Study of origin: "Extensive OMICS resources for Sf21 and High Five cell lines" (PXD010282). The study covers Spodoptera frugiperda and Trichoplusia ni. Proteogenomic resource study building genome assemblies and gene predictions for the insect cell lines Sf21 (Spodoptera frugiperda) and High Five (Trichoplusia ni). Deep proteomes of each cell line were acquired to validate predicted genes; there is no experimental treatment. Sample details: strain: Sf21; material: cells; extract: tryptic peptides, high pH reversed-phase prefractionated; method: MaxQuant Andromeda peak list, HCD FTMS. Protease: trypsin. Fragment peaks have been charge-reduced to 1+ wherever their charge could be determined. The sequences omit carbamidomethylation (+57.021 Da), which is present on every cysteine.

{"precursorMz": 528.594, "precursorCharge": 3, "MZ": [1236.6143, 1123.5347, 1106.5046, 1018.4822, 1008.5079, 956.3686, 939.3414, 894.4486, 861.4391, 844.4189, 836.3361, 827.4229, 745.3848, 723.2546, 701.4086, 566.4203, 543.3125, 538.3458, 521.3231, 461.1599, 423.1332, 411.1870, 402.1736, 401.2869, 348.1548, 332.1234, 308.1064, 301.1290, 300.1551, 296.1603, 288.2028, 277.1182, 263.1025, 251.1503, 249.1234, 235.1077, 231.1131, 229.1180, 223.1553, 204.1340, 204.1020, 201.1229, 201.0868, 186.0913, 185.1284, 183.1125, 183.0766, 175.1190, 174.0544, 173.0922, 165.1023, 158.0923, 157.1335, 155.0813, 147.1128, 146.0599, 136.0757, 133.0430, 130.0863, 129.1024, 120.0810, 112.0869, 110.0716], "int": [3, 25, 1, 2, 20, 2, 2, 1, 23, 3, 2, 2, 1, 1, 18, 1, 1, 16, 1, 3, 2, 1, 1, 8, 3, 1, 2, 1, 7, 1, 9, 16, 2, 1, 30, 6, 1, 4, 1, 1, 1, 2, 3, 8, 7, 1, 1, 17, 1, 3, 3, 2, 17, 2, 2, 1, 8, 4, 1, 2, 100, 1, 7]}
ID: FEALDFCYHILR (high, 99%)
Elemental formula: C74H106N18O19S; Backbone bonds with an ion: 10 of 11; Measured neutral mass: 1582.760 Da
Peak labels: y1 = 175.1190; y2 = 288.2028; y3 = 401.2869; y4 = 538.3458; y5 = 701.4086; y6 = 861.4391; y7 = 1008.5079; y8 = 1123.5347; y9 = 1236.6143; b2 = 277.1182; b3 = 348.1548; y1-NH3 = 158.0923; y4-NH3 = 521.3231; y6-NH3 = 844.4189; y8-NH3 = 1106.5046; a2 = 249.1234; int AL-CO = 157.1335; int EA-CO = 173.0922; int EA-H2O = 183.0766; int AL = 185.1284; int EA = 201.0868; int LD-CO = 201.1229; int HI-CO = 223.1553; int LD = 229.1180; int DF-CO = 235.1077; int HI = 251.1503; int DF = 263.1025; int ALD = 300.1551; int YH = 301.1290; int FC = 308.1064; int DFC = 423.1332; int CYH = 461.1599; imm(H) = 110.0716; imm(R-NH3) = 112.0869; imm(F) = 120.0810; imm(C(cam)) = 133.0430; imm(Y) = 136.0757